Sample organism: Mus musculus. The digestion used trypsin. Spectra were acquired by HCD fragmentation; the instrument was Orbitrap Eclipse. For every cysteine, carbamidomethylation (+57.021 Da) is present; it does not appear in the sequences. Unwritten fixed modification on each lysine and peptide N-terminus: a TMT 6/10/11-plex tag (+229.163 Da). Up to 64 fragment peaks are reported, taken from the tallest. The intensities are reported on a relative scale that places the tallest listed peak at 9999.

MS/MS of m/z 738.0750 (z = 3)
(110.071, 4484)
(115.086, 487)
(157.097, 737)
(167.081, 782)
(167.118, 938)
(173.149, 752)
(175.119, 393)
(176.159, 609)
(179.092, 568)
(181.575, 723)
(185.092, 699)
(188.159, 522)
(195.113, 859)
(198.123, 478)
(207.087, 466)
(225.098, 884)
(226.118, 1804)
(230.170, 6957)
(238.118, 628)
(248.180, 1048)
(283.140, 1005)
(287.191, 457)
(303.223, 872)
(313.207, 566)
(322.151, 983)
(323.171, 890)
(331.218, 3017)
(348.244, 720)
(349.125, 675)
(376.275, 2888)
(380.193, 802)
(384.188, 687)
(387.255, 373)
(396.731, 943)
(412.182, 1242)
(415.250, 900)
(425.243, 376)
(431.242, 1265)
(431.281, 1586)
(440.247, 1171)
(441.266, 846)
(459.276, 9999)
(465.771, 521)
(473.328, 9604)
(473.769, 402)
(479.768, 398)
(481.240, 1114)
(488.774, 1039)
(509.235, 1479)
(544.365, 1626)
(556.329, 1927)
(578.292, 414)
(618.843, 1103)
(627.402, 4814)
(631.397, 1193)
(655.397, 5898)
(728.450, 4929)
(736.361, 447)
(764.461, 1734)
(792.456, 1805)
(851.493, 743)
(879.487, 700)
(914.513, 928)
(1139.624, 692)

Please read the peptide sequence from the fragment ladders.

Neutral mass 2211.203 Da (precursor m/z 738.0750, 3+).

y ladder, starting at 19.018 for water plus a proton, read from the C-terminus:
y1 376.275: +357.257 = K(+229.16)
y2 473.328: +97.053 = P
y3 544.365: +71.037 = A
y4 631.397: +87.032 = S
y5 728.450: +97.053 = P
y 914.513: +186.063 = a gap (could be W, or A + D, or E + G, in either order)
y 1139.624: +225.111 = a gap (could be P + Q, in either order)
End of the y ladder to MH+: 1072.59 = a gap that this step does not resolve

Starting from a proton (1.007), the b series reads from the N-terminus:
b1 331.218: +330.211 = T with the terminal +229.16
b2 459.276: +128.058 = Q
b3 556.329: +97.053 = P
b4 655.397: +99.068 = V
b5 792.456: +137.059 = H
b6 879.487: +87.031 = S

The complement of y 1139.624 lies 194.11 from b 879.487: a mass that would fit P + P

The steps fix TQPVHS<gap 194.11><gap 225.111><gap 186.063>PSAPK, where a mass stands for residues that they leave open.

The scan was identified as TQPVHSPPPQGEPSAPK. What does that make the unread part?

Gap 194.11 -> PP (194.106)
Gap 225.111 -> PQ (225.111)
Gap 186.063 -> GE (186.064)
Calculated mass 2211.205 Da; observed 2211.203 Da.

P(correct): 99%
Peak assignments: 110.071 -> H immonium | 157.097 -> int. SP-CO | 167.081 -> int. SP-H2O | 167.118 -> int. PP-CO | 185.092 -> int. SP | 195.113 -> int. PP | 198.123 -> int. QP-CO | 207.087 -> int. HS-H2O | 225.098 -> int. HS | 226.118 -> int. QP | 230.170 -> intact tag | 283.140 -> int. PQG | 303.223 -> a(1) | 322.151 -> int. HSP | 323.171 -> int. PPQ | 331.218 -> b(1) | 376.275 -> y(1) | 380.193 -> int. PPQG | 396.731 -> b(5)++ | 412.182 -> int. PQGE | 431.242 -> b(6)-H2O++ | 431.281 -> a(2) | 440.247 -> b(6)++ | 441.266 -> b(2)-H2O | 459.276 -> b(2) | 473.328 -> y(2) | 479.768 -> b(7)-H2O++ | 488.774 -> b(7)++ | 509.235 -> int. PPQGE | 544.365 -> y(3) | 556.329 -> b(3) | 618.843 -> y(10)++ | 627.402 -> a(4) | 631.397 -> y(4) | 655.397 -> b(4) | 728.450 -> y(5) | 764.461 -> a(5) | 792.456 -> b(5) | 851.493 -> a(6) | 879.487 -> b(6) | 914.513 -> y(7) | 1139.624 -> y(9)